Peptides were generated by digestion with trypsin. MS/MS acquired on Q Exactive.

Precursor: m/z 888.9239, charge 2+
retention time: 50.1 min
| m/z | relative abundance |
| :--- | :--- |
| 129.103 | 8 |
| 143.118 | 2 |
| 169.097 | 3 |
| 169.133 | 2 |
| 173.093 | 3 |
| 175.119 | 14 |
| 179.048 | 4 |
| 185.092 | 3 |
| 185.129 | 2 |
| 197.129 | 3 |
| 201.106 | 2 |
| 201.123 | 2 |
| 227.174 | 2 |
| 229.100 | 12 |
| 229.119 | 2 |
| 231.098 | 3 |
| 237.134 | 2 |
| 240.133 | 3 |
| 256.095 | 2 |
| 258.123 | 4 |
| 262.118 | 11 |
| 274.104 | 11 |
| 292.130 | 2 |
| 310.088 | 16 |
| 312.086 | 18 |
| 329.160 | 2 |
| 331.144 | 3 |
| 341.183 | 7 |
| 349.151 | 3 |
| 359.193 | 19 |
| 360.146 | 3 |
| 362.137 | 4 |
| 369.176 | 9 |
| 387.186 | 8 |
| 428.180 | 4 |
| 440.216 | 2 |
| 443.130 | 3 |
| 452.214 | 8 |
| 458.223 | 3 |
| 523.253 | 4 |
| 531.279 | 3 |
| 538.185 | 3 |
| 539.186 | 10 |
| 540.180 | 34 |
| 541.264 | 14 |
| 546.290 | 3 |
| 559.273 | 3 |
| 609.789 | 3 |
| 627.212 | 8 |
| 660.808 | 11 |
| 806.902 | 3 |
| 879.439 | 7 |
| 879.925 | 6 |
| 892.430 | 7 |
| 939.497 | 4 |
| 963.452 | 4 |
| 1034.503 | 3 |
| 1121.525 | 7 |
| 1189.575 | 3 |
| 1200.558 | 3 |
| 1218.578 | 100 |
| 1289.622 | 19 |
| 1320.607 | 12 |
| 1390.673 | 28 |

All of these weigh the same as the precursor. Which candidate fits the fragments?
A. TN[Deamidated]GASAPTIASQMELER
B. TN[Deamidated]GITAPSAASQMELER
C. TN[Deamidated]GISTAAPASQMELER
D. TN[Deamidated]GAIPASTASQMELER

B, i.e. TN[Deamidated]GITAPSAASQMELER. Matched b and y fragment ions: 5 for A, 13 for B, 7 for C and 6 for D.

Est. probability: 0.95
Labelled peaks: {"y11": 1218.578, "y13": 1390.673, "a4": 359.193, "y12": 1289.622, "y1": 175.119, "b6-H2O": 541.264, "b3": 274.104, "b4-H2O": 369.176, "b4": 387.186, "y10": 1121.525, "y7": 892.430, "p-H2O^2": 879.925, "y8": 963.452, "b6": 559.273, "internal-PS": 185.092, "y9": 1034.503, "y4": 546.290, "y11^2": 609.789, "internal-TA": 173.093, "a6": 531.279, "internal-AP": 169.097, "y11-H2O": 1200.558, "b3-H2O": 256.095}